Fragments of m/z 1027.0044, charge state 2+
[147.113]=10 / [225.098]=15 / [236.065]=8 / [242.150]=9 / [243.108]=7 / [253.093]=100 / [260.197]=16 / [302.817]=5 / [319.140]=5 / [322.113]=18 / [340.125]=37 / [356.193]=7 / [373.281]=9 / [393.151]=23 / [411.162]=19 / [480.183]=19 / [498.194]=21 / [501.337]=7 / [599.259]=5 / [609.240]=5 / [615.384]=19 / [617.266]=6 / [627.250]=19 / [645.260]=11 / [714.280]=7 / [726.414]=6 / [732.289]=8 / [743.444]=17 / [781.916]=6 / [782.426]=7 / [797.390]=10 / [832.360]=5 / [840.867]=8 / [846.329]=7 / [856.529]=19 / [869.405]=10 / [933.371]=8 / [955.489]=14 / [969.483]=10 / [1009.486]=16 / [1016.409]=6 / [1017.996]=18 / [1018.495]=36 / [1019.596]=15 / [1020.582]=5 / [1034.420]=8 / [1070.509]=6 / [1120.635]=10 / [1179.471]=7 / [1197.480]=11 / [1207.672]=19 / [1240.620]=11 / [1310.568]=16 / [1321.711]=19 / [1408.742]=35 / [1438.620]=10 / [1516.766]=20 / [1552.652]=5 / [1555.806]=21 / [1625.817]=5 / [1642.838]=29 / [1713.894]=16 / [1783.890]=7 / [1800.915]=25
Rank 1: DHSASFSNSTYLQNQLLK
Probability correct: 99%
Modified residues: none
Formula: C89H137N25O31
Precursor error: +1.5 ppm
Share of listed intensity explained: 86%
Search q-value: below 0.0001
From protein: Myotubularin-related protein 13 (Sbf2, E9PXF8)
Location: 1317-1334
Organism: Mus musculus
Measured neutral mass: 2051.994 Da
Order not shown by the fragments: none
Peak assignments: 147.11: y1 | 260.20: y2 | 373.28: y3 | 501.34: y4 | 615.38: y5 | 743.44: y6 | 856.53: y7 | 1019.60: y8 | 1120.64: y9 | 1207.67: y10 | 1321.71: y11 | 1408.74: y12 | 1555.81: y13 | 1642.84: y14 | 1713.89: y15 | 1800.92: y16 | 969.48: y17(2+) | 253.09: b2 | 340.13: b3 | 411.16: b4 | 498.19: b5 | 645.26: b6 | 732.29: b7 | 846.33: b8 | 933.37: b9 | 1034.42: b10 | 1197.48: b11 | 1310.57: b12 | 1438.62: b13 | 1552.65: b14 | 840.87: b15(2+) | 726.41: y6-NH3 | 1625.82: y14-NH3 | 1783.89: y16-NH3 | 322.11: b3-H2O | 393.15: b4-H2O | 480.18: b5-H2O | 627.25: b6-H2O | 714.28: b7-H2O | 1016.41: b10-H2O | 1179.47: b11-H2O | 832.36: b15-NH3(2+) | 225.10: a2 | 617.27: a6 | 1018.00: precursor-H2O(2+) | 1018.50: precursor-NH3(2+) | 242.15: LQ internal | 243.11: QN internal | 356.19: LQN internal
Probably co-isolated: SVSETRHPLQSEEQEVGIDPLFSYSNK/3 at m/z 1026.17, with 797.39: b7 | 955.49: y8 | 1070.51: y9 | 1240.62: y11

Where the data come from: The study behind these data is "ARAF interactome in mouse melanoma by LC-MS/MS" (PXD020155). The sample originates from Mus musculus. Sample conditions: strain: NRAS-mutated mouse melanoma cells; material: cultured melanoma cells; medium: HAM F-12 with 10% fetal bovine serum; extract: anti-ARAF immunoprecipitation, on-bead tryptic digest. The peptides come from proteins digested with trypsin. How were the spectra acquired? On Q Exactive HF-X, using HCD.